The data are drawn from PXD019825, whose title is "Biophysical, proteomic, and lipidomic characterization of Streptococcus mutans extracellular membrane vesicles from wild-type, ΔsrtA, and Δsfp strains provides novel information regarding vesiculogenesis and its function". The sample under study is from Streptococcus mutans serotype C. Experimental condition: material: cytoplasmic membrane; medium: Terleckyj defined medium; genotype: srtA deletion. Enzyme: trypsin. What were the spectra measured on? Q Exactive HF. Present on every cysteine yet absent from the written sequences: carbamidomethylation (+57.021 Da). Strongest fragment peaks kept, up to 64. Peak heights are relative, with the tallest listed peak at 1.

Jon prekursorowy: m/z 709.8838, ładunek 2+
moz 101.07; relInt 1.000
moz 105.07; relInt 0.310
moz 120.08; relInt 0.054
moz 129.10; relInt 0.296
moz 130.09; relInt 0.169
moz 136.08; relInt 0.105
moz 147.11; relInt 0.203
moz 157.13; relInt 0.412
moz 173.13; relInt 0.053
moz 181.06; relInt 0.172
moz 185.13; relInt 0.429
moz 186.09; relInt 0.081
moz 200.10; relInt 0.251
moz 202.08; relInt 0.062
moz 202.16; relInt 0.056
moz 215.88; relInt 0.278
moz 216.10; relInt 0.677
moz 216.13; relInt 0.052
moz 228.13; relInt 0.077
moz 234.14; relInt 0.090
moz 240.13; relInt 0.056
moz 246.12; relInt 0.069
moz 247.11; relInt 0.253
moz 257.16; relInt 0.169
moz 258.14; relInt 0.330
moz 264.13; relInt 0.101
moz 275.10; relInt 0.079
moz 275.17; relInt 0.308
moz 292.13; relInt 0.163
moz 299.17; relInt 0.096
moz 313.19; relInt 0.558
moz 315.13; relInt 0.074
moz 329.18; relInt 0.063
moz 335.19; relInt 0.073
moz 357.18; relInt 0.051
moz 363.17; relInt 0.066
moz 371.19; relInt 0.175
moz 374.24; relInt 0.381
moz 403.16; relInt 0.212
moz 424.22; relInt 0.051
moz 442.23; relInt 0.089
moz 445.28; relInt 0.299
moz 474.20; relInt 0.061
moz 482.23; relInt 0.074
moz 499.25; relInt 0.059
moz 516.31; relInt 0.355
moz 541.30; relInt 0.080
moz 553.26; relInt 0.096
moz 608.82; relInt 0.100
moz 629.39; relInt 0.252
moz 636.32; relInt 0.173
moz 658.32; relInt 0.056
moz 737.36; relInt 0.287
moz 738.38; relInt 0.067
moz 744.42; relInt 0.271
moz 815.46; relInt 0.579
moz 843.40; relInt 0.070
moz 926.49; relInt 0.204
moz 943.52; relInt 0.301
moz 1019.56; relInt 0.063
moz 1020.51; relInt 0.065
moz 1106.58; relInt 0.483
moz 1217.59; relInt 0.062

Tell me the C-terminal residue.
K (lysine).

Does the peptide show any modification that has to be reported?
No.

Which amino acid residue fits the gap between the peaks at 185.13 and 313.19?
The gap amounts to 128.06; the matching residue is glutamine (Q) at residue mass 128.06.

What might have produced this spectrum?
{"LAQYQADLAAVQK": "99%"}

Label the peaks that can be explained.
147.11: y1 | 275.17: y2 | 374.24: y3 | 445.28: y4 | 516.31: y5 | 629.39: y6 | 744.42: y7 | 815.46: y8 | 943.52: y9 | 1106.58: y10 | 185.13: b2 | 313.19: b3 | 129.10: y1-H2O | 130.09: y1-NH3 | 257.16: y2-H2O | 258.14: y2-NH3 | 926.49: y9-NH3 | 608.82: y11-H2O²⁺ | 658.32: b6-NH3 | 157.13: a2 | 200.10: internal AQ | 228.13: internal VQ | 264.13: internal QY-CO | 292.13: internal QY | 299.17: internal AVQ | 315.13: internal QAD | 363.17: internal AQY | 371.19: internal ADLA | 101.07: immonium Q | 136.08: immonium Y

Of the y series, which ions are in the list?
y1, y2, y3, y4, y5, y6, y7, y8, y9 and y10.